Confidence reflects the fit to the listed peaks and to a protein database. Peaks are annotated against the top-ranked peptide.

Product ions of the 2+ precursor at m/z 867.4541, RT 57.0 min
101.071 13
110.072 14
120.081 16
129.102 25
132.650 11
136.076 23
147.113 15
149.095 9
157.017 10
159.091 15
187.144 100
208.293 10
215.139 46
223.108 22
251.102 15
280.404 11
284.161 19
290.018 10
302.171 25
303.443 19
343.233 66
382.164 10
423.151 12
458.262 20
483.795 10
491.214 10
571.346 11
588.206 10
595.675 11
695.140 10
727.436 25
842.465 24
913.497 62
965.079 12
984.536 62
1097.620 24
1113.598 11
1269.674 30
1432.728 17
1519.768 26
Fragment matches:
mz,ion
147.113,y1+ +K
343.233,y3+ +PV
458.262,y4+ +D
571.346,y5+ +I
727.436,y7+ +GV
842.465,y8+ +D
913.497,y9+ +A
984.536,y10+ +A
1097.620,y11+ +L
1269.674,y13+ +GD
1432.728,y14+ +Y
1519.768,y15+ +S
215.139,b2+ +TL
302.171,b3+ +S
129.102,y1-H2O+
284.161,b3-H2O+
187.144,a2+
223.108,SY-CO internal
251.102,SY internal
423.151,SYGD internal
136.076,immonium Y
Potential peptides: {"TLSYGDLAADGVIDPVK": "99%"}
Chemical formula: C77H124N18O27
Monoisotopic mass: 1732.8883 Da
Intensity explained: 75%
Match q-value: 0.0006
From protein: Chaperonin GroEL 1 (groEL1, P9WPE9)
Location: 482-498
Organism: Mycobacterium tuberculosis
Specificity: one end was not made by the enzyme

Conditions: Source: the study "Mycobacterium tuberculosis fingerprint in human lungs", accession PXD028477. Species listed for the study: Homo sapiens and Mycobacterium tuberculosis H37Rv. Sample conditions: material: exhaled breath condensate; extract: total protein, trypsin digest. Protease: trypsin. Instrument for these spectra: Q Exactive HF-X.